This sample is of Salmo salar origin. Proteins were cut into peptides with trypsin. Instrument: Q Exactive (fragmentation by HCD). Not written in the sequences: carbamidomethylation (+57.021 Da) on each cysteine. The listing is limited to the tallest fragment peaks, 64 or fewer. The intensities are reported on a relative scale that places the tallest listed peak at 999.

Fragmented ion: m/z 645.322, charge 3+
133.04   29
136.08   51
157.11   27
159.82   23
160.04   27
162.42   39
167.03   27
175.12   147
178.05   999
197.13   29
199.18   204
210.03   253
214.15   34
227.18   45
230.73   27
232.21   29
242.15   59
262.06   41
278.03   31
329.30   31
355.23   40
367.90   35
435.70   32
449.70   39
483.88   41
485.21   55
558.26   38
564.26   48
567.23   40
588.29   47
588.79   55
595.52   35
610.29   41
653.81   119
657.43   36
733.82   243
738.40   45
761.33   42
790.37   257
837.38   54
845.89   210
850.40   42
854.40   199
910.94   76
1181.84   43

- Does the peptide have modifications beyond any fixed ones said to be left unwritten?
  None.

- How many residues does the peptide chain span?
  Residues: 15.

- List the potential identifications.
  {"ILQLCMGNHELYMRR": "firm"}

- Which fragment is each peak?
  imm C(cam) (133.04); imm Y (136.08); y1-H2O (157.11); y1 (175.12); a2 (199.18); internal-LQ-CO (214.15); b2 (227.18); internal-LQ (242.15); b3 (355.23); y9²⁺ (588.29); y9²⁺ M+1 (588.79); y10²⁺ (653.81); y11²⁺ (733.82); y12²⁺ (790.37); y13-NH3²⁺ (845.89); y13²⁺ (854.40); y14²⁺ (910.94)

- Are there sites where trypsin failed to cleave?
  1 missed: after R14.

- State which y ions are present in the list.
  y1, y9, y10, y11, y12, y13 and y14.